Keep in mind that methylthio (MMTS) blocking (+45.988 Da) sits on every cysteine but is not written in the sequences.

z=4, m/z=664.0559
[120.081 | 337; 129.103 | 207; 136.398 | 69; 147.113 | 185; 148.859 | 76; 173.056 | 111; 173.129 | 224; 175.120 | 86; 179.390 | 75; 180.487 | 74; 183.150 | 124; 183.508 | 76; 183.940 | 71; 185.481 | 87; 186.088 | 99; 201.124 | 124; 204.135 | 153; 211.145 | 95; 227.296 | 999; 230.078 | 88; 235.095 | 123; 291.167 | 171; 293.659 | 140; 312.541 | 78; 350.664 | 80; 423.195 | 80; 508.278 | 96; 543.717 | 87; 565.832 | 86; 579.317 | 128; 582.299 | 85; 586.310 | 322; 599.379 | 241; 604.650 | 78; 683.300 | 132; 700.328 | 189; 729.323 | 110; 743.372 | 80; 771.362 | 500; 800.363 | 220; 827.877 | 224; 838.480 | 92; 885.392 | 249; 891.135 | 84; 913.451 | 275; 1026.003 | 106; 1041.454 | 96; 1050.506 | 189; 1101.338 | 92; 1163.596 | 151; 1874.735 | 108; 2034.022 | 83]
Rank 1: KQDVDNALDGADCVLHLASYGMSGK (99%)
Modified residues: only the fixed ones
Chemical formula: C110H177N31O39S3
Intensity explained: 39%
Backbone bonds with an ion: 12 of 24
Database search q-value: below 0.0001
Residues the ladder does not order: K1-N6, G10-V14, S19-M22
Interpreted peaks:
[120.081 | 337 [?]; 129.103 | 207 [y1-H2O+]; 136.398 | 69 [?]; 147.113 | 185 [y1+]; 148.859 | 76 [?]; 173.056 | 111 [?]; 173.129 | 224 [?]; 175.120 | 86 [?]; 179.390 | 75 [?]; 180.487 | 74 [?]; 183.150 | 124 [?]; 183.508 | 76 [?]; 183.940 | 71 [?]; 185.481 | 87 [?]; 186.088 | 99 [?]; 201.124 | 124 [?]; 204.135 | 153 [y2+]; 211.145 | 95 [?]; 227.296 | 999 [?]; 230.078 | 88 [?]; 235.095 | 123 [?]; 291.167 | 171 [y3+]; 293.659 | 140 [?]; 312.541 | 78 [?]; 350.664 | 80 [b6++]; 423.195 | 80 [?]; 508.278 | 96 [?]; 543.717 | 87 [?]; 565.832 | 86 [?]; 579.317 | 128 [?]; 582.299 | 85 [y11++]; 586.310 | 322 [?]; 599.379 | 241 [?]; 604.650 | 78 [?]; 683.300 | 132 [b6-NH3+]; 700.328 | 189 [b6+]; 729.323 | 110 [y7+]; 743.372 | 80 [a7+]; 771.362 | 500 [b7+]; 800.363 | 220 [y8+]; 827.877 | 224 [y16++]; 838.480 | 92 [?]; 885.392 | 249 [y17++]; 891.135 | 84 [?]; 913.451 | 275 [y9+]; 1026.003 | 106 [?]; 1041.454 | 96 [?]; 1050.506 | 189 [y10+]; 1101.338 | 92 [?]; 1163.596 | 151 [y11+]; 1874.735 | 108 [?]; 2034.022 | 83 [?]]

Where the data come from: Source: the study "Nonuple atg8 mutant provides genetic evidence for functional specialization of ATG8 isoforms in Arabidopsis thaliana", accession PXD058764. The sample is from Arabidopsis thaliana. Recorded for this sample: strain: Col-0; material: seedlings, 7-day-old; extract: streptavidin pull-down of biotinylated proteins, on-bead trypsin digest. Proteins were proteolysed with trypsin. Spectra were acquired by HCD fragmentation; the instrument was Orbitrap Exploris 480.